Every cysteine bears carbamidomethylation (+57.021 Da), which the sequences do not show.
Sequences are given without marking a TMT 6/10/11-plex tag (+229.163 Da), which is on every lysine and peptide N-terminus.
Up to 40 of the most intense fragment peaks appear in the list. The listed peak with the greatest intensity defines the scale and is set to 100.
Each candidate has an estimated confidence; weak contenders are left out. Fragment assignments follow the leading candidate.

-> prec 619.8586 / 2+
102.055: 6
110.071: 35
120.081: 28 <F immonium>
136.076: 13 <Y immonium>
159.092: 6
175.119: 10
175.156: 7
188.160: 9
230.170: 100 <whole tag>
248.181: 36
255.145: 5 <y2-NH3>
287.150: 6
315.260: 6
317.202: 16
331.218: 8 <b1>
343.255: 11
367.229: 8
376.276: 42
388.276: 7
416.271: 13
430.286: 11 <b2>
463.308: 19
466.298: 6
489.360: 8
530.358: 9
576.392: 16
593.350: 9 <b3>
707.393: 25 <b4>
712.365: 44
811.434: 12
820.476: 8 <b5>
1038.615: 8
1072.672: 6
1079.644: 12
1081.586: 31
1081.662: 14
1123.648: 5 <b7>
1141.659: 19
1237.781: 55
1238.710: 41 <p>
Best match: TVYNIFRP
Probability correct: 99%
Molecular formula: C56[13C]4H92N13[15N]O14 | Matched intensity: 35% | Protein match: Glutathione S-transferase A4 (GSTA4, O15217) | Neutral mass: 1237.703 Da

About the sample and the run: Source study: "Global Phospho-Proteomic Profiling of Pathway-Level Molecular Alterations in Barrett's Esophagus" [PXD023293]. Biological source: Homo sapiens. The proteins were cleaved with trypsin. Acquisition instrument: Q Exactive HF-X. The peak lists were processed by MaxQuant, which moves fragments of known charge to their 1+ m/z.